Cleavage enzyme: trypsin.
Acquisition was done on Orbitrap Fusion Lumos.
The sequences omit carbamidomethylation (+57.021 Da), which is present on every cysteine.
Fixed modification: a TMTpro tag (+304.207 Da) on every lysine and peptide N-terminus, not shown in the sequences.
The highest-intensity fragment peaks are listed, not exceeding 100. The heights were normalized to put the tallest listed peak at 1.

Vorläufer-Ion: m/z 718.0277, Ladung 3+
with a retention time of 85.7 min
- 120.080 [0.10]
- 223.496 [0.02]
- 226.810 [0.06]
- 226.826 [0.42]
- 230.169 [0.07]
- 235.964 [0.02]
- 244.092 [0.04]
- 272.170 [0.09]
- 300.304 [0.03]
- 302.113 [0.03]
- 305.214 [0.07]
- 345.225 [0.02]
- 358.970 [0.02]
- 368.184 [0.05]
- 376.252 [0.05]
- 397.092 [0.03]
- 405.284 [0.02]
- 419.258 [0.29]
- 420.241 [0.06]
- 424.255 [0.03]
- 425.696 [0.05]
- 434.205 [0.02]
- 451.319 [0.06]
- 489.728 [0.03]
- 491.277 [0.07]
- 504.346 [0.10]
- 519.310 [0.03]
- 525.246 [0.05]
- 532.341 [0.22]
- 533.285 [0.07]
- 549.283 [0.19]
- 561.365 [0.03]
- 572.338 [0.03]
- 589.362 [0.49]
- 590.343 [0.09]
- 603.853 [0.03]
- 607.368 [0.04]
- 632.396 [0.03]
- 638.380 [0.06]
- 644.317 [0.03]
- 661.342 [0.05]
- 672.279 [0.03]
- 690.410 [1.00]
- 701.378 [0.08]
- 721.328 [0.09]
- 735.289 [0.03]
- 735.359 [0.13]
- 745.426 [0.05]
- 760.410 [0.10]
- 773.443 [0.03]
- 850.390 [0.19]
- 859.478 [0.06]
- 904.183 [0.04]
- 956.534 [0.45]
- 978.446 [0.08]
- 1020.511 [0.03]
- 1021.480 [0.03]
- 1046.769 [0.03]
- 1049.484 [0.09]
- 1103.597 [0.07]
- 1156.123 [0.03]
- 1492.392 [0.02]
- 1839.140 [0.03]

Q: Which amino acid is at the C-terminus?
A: It is arginine (R).

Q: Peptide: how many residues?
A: Its length is 16 residues.

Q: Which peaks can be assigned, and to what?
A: 120.080 = Imm-F, 305.214 = intact tag, 345.225 = y(3), 420.241 = b(1), 424.255 = int PVVQ, 533.285 = y(5), 549.283 = b(2), 644.317 = y(6)-NH3, 661.342 = y(6), 735.359 = b(3), 760.410 = y(7), 850.390 = b(4), 859.478 = y(8), 956.534 = y(9), 978.446 = b(5), 1049.484 = b(6), 1103.597 = y(10)

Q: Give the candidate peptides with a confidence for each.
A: {"DEWDQAFPVVQGMGLR": "90%"}

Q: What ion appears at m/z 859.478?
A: The peak at m/z 859.478 belongs to y(8), i.e. the last 8 residues (VVQGMGLR), charge 1+.

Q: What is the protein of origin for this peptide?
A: Shikimate synthase (aroK, Q6MHP6), residues 417 to 432.